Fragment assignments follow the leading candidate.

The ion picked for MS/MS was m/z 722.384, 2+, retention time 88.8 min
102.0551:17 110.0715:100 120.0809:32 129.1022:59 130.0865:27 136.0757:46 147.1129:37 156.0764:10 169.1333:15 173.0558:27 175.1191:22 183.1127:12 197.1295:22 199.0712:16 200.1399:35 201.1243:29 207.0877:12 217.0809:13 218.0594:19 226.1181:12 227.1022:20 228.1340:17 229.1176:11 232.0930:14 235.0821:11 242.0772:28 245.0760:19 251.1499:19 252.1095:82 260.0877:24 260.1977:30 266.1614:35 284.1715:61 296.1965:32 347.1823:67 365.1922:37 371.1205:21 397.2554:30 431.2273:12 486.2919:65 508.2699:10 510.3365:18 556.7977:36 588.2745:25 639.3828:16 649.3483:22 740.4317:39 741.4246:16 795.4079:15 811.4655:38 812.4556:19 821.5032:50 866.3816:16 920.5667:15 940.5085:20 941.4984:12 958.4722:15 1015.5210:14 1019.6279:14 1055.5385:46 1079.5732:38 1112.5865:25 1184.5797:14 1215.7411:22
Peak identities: 102.0551 -> E immonium | 110.0715 -> H immonium | 120.0809 -> F immonium | 129.1022 -> y1-H2O | 130.0865 -> y1-NH3 | 136.0757 -> Y immonium | 147.1129 -> y1 | 235.0821 -> b2-NH3 | 252.1095 -> b2 | 260.1977 -> y2 | 347.1823 -> b3-H2O | 365.1922 -> b3 | 431.2273 -> int(PSFV) | 486.2919 -> y4 | 649.3483 -> y5 | 795.4079 -> b7 | 958.4722 -> b8 | 1055.5385 -> b9 | 1079.5732 -> y9 | 1184.5797 -> b10
Best match: HNIPSFVYPELK (99%)
Molecular formula: C69H102N16O18
Theoretical neutral mass: 1442.7558 Da
Share of listed intensity explained: 44%
Bonds covered: 7 of 11
From protein: Eukaryotic translation initiation factor 3 subunit A (DPMN_164992, A0A9D4EW33)
Location: 377-388
Precursor neutral mass: 1442.753 Da
Order taken from the database: H1-N2, P4-V7

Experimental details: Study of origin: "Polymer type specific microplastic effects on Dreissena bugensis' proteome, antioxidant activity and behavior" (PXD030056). The sample under study is from Dreissena rostriformis bugensis. Conditions of this sample: material: digestive gland. Proteolytic enzyme: trypsin. Measured on Q Exactive HF-X.